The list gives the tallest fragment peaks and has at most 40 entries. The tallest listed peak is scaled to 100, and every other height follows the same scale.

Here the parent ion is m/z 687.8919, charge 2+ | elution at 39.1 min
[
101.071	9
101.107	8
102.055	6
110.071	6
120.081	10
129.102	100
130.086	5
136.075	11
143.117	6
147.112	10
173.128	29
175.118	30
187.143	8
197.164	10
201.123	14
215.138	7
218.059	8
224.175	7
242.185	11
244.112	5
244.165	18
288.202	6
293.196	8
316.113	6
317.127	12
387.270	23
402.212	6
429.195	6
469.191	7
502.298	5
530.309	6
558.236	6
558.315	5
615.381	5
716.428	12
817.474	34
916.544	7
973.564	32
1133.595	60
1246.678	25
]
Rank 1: KLC[Carbamidomethyl]GVTTLDVIR - 99%
Molecular formula: C59H107N17O18S; Monoisotopic mass: 1373.7701 Da; Error: -0.6 ppm; Intensity explained: 59%; Bonds covered: 11 of 11; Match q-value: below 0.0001; Protein match: malate dehydrogenase (PTTT1_LOCUS33336, A0A8J9SQU9); Protein positions: 104-115; Neutral mass: 1373.769 Da; Stretches of unproven order: none
Labelled peaks: 101.107 a(1); 173.128 int. VT-28; 175.118 y(1); 187.143 int. TL-28; 201.123 int. VT; 215.138 int. TL; 218.059 int. C[Carbamidomethyl]G; 224.175 b(2)-18; 242.185 b(2); 288.202 y(2); 317.127 int. C[Carbamidomethyl]GV; 387.270 y(3); 402.212 b(3); 502.298 y(4); 615.381 y(5); 716.428 y(6); 817.474 y(7); 916.544 y(8); 973.564 y(9); 1133.595 y(10); 1246.678 y(11)

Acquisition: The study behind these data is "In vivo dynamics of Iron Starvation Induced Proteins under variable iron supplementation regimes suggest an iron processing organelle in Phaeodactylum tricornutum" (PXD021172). Organism(s): Phaeodactylum tricornutum. Conditions of this sample: material: cells. Proteolytic enzyme: trypsin. The experiment used Q Exactive Plus as its mass spectrometer.